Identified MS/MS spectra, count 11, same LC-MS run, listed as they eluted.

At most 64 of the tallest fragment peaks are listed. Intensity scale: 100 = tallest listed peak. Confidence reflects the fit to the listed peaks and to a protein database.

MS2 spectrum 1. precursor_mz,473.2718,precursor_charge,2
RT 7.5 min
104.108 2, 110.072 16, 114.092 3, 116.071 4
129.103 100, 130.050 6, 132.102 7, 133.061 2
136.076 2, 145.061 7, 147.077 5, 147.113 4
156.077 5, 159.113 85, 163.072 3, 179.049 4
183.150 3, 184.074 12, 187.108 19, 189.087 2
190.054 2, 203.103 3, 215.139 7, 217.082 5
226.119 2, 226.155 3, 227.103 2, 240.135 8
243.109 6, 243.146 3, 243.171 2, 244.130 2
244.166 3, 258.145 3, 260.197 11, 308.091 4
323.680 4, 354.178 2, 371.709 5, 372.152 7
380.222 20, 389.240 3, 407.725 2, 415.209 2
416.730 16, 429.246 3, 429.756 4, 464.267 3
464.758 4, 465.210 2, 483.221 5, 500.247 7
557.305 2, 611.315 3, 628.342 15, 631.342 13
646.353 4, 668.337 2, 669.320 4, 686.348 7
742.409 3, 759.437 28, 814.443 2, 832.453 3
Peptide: SVKNQEKI
Chance of being right: 0.99
Competing matches: none close
Fragment annotation:
132.102  y1
260.197  y2
389.240  y3
631.342  y5
759.437  y6
380.222  y6++
429.756  y7++
187.108  b2
429.246  b4
557.305  b5
686.348  b6
814.443  b7
407.725  b7++
114.092  y1-H2O
243.171  y2-NH3
742.409  y6-NH3
371.709  y6-NH3++
668.337  b6-H2O
669.320  b6-NH3
159.113  a2
464.267  prec-H2O++
464.758  prec-NH3++
240.135  int. EK-H2O
243.109  int. NQ
243.146  int. KN
258.145  int. EK
372.152  int. NQE
500.247  int. KNQE

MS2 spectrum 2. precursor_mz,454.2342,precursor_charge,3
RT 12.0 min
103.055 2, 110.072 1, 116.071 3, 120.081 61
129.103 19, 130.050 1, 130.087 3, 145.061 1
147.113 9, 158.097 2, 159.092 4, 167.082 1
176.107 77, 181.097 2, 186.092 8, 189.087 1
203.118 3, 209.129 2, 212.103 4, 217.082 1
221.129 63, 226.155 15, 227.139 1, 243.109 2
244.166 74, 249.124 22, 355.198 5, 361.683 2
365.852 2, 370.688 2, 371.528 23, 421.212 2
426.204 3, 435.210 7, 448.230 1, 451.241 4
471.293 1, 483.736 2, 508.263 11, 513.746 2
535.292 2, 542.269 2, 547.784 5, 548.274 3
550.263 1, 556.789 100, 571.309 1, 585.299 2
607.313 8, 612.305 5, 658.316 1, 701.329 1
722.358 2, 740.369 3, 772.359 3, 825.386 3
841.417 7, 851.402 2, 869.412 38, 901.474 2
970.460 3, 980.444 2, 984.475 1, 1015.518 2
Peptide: FTPNSRSPTEPK
Chance of being right: 0.99
Competing matches: none close
Fragment annotation:
147.113  y1
244.166  y2
571.309  y5
901.474  y8
451.241  y8++
1015.518  y9
508.263  y9++
556.789  y10++
371.528  y10+++
607.313  y11++
249.124  b2
129.103  y1-H2O
130.087  y1-NH3
226.155  y2-H2O
227.139  y2-NH3
355.198  y3-H2O
547.784  y10-H2O++
548.274  y10-NH3++
550.263  b10-H2O++
221.129  a2
448.230  prec-H2O+++
212.103  int. PN
542.269  int. PNSRS
120.081  immonium F

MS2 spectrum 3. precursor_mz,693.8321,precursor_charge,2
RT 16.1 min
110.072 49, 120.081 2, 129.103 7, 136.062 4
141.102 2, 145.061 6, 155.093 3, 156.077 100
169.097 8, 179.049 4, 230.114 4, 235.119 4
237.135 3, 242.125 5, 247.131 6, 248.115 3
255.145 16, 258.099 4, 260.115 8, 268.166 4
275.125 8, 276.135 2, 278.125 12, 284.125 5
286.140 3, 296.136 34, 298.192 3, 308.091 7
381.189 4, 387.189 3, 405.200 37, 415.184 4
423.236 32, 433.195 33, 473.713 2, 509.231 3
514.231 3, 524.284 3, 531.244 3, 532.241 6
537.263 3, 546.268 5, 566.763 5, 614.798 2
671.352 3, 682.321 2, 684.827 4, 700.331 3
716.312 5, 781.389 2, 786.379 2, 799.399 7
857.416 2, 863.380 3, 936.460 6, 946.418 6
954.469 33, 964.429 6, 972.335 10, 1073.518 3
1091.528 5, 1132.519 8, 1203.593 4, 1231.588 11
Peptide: ASHHPADFTPAVH
Chance of being right: 0.99
Competing matches: none close
Fragment annotation:
156.077  y1
255.145  y2
423.236  y4
524.284  y5
671.352  y6
786.379  y7
857.416  y8
954.469  y9
1091.528  y10
546.268  y10++
614.798  y11++
296.136  b3
433.195  b4
716.312  b7
863.380  b8
964.429  b9
531.244  b10++
1132.519  b11
566.763  b11++
1231.588  b12
237.135  y2-H2O
936.460  y9-H2O
1073.518  y10-H2O
537.263  y10-H2O++
278.125  b3-H2O
415.184  b4-H2O
946.418  b9-H2O
473.713  b9-H2O++
405.200  a4
1203.593  a12
684.827  prec-H2O++
141.102  int. PA-CO
169.097  int. PA
235.119  int. HP
247.131  int. HH-CO
268.166  int. PAV
275.125  int. HH
284.125  int. PAD
532.241  int. PADFT
110.072  immonium H
120.081  immonium F

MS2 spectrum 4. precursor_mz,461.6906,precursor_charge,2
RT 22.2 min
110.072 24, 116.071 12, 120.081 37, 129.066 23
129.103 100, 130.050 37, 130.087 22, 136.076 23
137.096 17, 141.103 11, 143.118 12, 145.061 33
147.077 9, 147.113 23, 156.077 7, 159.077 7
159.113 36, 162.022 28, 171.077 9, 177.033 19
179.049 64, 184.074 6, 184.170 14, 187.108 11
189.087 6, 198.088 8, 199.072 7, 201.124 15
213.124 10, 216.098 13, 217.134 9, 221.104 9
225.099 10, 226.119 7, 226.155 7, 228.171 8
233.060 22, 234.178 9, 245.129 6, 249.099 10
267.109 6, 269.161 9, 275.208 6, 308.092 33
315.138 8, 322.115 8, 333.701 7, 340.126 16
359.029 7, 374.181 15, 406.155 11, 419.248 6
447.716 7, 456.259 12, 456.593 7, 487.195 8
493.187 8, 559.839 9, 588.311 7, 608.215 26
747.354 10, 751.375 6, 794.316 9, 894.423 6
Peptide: GASVDSHFC
Chance of being right: 0.99
Competing matches: none close
Fragment annotation:
406.155  y3
493.187  y4
608.215  y5
794.316  y7
129.066  b2
216.098  b3
198.088  b3-H2O
110.072  immonium H
120.081  immonium F

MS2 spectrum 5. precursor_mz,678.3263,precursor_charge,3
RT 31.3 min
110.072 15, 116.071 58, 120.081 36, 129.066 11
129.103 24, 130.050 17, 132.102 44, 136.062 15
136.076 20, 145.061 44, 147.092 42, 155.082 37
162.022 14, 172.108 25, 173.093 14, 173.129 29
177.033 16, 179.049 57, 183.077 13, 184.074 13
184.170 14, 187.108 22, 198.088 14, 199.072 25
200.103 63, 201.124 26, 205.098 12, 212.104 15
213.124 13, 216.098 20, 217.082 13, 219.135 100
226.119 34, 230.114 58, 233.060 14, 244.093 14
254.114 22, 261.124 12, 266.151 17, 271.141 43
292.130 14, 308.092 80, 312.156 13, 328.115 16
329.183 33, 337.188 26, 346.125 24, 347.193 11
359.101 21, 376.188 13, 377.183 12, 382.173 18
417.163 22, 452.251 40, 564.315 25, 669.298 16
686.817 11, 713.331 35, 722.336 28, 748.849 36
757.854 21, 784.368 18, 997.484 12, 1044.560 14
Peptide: QAAQGQYVHTGSSGAAATQSL
Chance of being right: 0.90
Competing matches: none close
Fragment annotation:
132.102  y1
219.135  y2
347.193  y3
200.103  b2
271.141  b3
686.817  b14++
722.336  b15++
757.854  b16++
201.124  y2-H2O
329.183  y3-H2O
183.077  b2-NH3
254.114  b3-NH3
382.173  b4-NH3
713.331  b15-H2O++
748.849  b16-H2O++
784.368  b17-H2O++
172.108  a2
198.088  int. SGA-H2O
216.098  int. SGA
110.072  immonium H
136.076  immonium Y

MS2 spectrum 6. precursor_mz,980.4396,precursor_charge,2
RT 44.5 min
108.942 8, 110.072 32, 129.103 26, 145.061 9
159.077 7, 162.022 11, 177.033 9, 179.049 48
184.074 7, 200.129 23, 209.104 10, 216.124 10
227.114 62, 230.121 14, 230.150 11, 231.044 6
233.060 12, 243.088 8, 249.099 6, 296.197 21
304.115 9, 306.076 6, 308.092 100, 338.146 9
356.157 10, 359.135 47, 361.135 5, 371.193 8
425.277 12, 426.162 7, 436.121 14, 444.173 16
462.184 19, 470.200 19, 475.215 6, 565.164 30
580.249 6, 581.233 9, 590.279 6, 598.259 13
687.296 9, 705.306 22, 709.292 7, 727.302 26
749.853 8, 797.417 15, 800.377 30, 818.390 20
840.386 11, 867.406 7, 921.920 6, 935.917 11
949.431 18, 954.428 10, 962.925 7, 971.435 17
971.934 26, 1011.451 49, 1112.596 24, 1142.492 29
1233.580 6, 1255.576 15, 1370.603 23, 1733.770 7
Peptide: GTSDTKDLMGNIEQNEHA
Chance of being right: 0.99
Competing matches: none close
Fragment annotation:
227.114  y2
356.157  y3
470.200  y4
598.259  y5
727.302  y6
840.386  y7
954.428  y8
1011.451  y9
1142.492  y10
1255.576  y11
1370.603  y12
749.853  y13++
800.377  y14++
159.077  b2
361.135  b4
462.184  b5
590.279  b6
705.306  b7
818.390  b8
949.431  b9
475.215  b9++
1233.580  b12
1733.770  b16
935.917  b17++
209.104  y2-H2O
338.146  y3-H2O
580.249  y5-H2O
581.233  y5-NH3
709.292  y6-H2O
444.173  b5-H2O
687.296  b7-H2O
971.435  prec-H2O++
971.934  prec-NH3++
230.150  int. TK
304.115  int. TSD
371.193  int. IEQ
110.072  immonium H

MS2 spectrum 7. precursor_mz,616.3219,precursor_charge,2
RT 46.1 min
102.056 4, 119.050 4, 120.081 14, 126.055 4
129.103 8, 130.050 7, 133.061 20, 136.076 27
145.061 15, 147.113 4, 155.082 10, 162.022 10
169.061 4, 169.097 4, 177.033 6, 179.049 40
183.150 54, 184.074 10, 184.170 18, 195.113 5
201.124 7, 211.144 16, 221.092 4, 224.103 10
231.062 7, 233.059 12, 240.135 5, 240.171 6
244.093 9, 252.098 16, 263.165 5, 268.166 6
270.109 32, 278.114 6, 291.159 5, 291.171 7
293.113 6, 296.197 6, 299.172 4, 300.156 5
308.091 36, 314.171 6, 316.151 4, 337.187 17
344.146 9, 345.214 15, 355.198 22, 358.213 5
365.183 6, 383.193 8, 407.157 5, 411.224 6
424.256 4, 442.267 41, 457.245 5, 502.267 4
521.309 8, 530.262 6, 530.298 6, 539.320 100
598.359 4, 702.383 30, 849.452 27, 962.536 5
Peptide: DGPIFYPPPTK
Chance of being right: 0.99
Competing matches: none close
Fragment annotation:
147.113  y1
345.214  y3
442.267  y4
539.320  y5
702.383  y6
849.452  y7
962.536  y8
530.298  y9++
270.109  b3
383.193  b4
530.262  b5
129.103  y1-H2O
424.256  y4-H2O
521.309  y5-H2O
252.098  b3-H2O
365.183  b4-H2O
145.061  a2
355.198  a4
502.267  a5
155.082  int. GP
183.150  int. PI-CO
195.113  int. PP
211.144  int. PI
268.166  int. GPI
358.213  int. PIF
120.081  immonium F
136.076  immonium Y

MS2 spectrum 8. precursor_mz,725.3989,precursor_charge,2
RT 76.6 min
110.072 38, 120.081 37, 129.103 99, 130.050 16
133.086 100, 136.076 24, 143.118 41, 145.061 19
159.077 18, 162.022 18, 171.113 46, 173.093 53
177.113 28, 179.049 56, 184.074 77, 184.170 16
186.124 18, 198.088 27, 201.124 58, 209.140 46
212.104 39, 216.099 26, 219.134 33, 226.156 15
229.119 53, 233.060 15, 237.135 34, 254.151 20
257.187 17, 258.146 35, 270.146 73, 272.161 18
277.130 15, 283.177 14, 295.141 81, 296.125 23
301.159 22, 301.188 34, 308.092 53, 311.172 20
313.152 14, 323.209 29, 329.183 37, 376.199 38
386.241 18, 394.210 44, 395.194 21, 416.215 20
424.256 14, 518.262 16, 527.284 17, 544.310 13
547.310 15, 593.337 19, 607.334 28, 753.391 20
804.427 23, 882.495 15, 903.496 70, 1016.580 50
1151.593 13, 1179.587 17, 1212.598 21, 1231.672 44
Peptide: KTGVTGPYVLGTGLS
Chance of being right: 0.90
Competing matches: none close
Fragment annotation:
219.134  y2
547.310  y6
386.241  b4
544.310  b6
804.427  b8
903.496  b9
1016.580  b10
1231.672  b13
201.124  y2-H2O
258.146  y3-H2O
416.215  y5-H2O
270.146  b3-NH3
527.284  b6-NH3
607.334  b13-H2O++
198.088  int. GTG-H2O
216.099  int. GTG
254.151  int. LGT-H2O
272.161  int. LGT
329.183  int. LGTG
136.076  immonium Y

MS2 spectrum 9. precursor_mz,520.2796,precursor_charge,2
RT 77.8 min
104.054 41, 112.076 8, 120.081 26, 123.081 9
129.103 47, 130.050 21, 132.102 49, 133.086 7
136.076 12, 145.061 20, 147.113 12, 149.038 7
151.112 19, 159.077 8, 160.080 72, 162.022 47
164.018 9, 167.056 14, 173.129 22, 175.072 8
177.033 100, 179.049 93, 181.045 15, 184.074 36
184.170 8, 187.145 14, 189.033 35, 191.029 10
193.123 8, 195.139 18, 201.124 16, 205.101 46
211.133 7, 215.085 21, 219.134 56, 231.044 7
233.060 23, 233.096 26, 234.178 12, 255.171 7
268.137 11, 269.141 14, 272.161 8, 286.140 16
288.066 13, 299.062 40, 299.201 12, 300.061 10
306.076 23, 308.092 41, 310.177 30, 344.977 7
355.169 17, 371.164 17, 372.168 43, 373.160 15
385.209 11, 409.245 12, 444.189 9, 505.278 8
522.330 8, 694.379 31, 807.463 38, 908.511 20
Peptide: MTLGDIVYK
Chance of being right: 0.99
Competing matches: none close
Fragment annotation:
147.113  y1
310.177  y2
409.245  y3
522.330  y4
694.379  y6
807.463  y7
908.511  y8
233.096  b2
129.103  y1-H2O
215.085  b2-H2O
205.101  a2
272.161  int. TLG
286.140  int. LGD
385.209  int. GDIV
104.054  immonium M
136.076  immonium Y

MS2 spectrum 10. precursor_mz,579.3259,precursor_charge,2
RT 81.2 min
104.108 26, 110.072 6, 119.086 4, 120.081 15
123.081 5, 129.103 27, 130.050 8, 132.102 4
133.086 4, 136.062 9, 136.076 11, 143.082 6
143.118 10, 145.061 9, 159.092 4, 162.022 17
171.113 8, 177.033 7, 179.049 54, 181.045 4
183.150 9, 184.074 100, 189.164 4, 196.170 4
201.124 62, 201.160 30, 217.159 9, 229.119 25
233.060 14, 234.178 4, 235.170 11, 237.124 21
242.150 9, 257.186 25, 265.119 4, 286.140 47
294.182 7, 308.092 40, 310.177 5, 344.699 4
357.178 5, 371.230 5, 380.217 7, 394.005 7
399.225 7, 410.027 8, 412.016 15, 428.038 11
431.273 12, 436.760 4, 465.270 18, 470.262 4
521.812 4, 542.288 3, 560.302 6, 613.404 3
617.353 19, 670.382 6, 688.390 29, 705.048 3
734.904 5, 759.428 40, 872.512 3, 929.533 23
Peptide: DIGLAAWGRKA
Chance of being right: 0.99
Competing matches: none close
Fragment annotation:
431.273  y4
617.353  y5
688.390  y6
344.699  y6++
759.428  y7
380.217  y7++
872.512  y8
436.760  y8++
929.533  y9
465.270  y9++
521.812  y10++
229.119  b2
286.140  b3
399.225  b4
470.262  b5
201.124  a2
371.230  a4
242.150  int. GLA
159.092  immonium W

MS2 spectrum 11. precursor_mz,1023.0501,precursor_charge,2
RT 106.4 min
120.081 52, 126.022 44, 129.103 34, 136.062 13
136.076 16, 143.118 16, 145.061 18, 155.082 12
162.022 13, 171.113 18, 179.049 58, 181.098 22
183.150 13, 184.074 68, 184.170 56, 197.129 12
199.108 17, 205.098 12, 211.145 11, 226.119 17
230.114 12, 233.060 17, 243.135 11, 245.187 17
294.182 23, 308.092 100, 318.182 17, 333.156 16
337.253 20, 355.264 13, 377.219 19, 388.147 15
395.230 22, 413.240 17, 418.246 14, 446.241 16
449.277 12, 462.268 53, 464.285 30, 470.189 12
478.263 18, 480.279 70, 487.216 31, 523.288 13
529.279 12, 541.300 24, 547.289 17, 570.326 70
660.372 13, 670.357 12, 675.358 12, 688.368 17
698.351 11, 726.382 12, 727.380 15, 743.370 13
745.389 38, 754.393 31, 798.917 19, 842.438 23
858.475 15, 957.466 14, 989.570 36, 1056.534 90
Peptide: DSANVKQVDVPTLTGAFGIL
Chance of being right: 0.90
Competing matches: none close
Fragment annotation:
245.187  y2
449.277  y4
989.570  y10
388.147  b4
487.216  b5
743.370  b7
842.438  b8
957.466  b9
1056.534  b10
798.917  b16++
660.372  y7-H2O
470.189  b5-NH3
675.358  b13-H2O++
754.393  b15-H2O++
230.114  int. TGA
318.182  int. FGI
333.156  int. GAFG
413.240  int. PTLT
541.300  int. PTLTGA
120.081  immonium F

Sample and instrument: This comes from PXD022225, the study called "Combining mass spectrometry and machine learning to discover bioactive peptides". Biological source: Mus musculus. The peptides were measured without protease digestion. Frag. method: HCD.